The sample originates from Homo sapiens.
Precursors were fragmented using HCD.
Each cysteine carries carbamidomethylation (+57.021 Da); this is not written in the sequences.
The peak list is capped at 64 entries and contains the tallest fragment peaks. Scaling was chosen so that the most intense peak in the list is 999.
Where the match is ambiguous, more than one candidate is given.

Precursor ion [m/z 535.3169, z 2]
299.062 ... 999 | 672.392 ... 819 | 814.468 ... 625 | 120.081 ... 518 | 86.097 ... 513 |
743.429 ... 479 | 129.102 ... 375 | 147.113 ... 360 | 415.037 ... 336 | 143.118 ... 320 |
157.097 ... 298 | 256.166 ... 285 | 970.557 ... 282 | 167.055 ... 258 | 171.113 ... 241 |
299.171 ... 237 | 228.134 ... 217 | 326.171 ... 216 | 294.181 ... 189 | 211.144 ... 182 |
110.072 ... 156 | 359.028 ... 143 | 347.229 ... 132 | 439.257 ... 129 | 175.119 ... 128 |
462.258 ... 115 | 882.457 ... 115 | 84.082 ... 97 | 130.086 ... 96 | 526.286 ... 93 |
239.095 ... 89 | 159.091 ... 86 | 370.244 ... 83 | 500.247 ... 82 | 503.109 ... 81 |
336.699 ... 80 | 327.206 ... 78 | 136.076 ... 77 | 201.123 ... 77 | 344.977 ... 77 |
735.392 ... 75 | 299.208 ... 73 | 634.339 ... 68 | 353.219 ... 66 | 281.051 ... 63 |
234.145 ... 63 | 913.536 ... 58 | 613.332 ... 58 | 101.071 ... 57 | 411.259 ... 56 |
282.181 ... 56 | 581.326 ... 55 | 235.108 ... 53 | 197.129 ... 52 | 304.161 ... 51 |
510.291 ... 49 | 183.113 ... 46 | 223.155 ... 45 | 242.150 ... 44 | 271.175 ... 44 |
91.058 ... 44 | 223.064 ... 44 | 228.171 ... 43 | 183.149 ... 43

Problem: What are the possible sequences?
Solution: VGVAAPLDLSK
P(correct): 99%
Also possible: n/a

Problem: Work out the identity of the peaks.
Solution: immonium K-NH3 = 84.082, immonium L/I = 86.097, a2 = 129.102, y1-NH3 = 130.086, VA-CO internal = 143.118, y1 = 147.113, b2 = 157.097, VA internal = 171.113, LS-H2O internal = 183.113, PL-CO internal = 183.149, LS internal = 201.123, PL internal = 211.144, GVA internal = 228.134, a3 = 228.171, y2 = 234.145, VAA internal = 242.150, b3 = 256.166, APL internal = 282.181, GVAA internal = 299.171, a4 = 299.208, PLD internal = 326.171, b4 = 327.206, y6^2 = 336.699, y3 = 347.229, AAPL internal = 353.219, PLDL internal = 439.257, y4 = 462.258, PLDLS internal = 526.286, y6 = 672.392, y7 = 743.429, y8 = 814.468, y9 = 913.536, y10 = 970.557

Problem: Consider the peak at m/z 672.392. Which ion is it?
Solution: At m/z 672.392: y6, corresponding to the last 6 residues (PLDLSK), charge 1+.

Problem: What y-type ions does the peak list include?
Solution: y1, y2, y3, y4, y6, y7, y8, y9 and y10.

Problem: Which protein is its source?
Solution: Filamin-B (FLNB, O75369), residues 936 to 946.